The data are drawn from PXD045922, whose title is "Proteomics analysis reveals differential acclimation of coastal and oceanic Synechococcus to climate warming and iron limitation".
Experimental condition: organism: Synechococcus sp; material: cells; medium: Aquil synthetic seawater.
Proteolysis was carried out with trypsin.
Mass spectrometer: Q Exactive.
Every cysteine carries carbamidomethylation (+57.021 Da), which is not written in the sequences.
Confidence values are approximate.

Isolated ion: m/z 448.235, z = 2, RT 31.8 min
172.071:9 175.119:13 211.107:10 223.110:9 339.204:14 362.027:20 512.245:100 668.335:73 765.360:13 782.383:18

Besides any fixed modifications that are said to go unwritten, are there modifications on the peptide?
The answer is no.

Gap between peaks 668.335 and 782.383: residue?
Here the gap is 114.048, a match for asparagine (N) with its residue mass of 114.043.

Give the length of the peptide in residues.
Number of residues: 8.

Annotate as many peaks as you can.
175.119 → y1
512.245 → y4
668.335 → y6
782.383 → y7
765.360 → y7-NH3
211.107 → b2-NH3
172.071 → NG internal

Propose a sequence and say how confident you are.
LNGVSYSR - 0.95

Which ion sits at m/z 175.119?
m/z 175.119 represents y1, namely the last residue (R), charge 1+.

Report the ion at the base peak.
m/z 512.245 = y4; the last 4 residues (SYSR), charge 1+.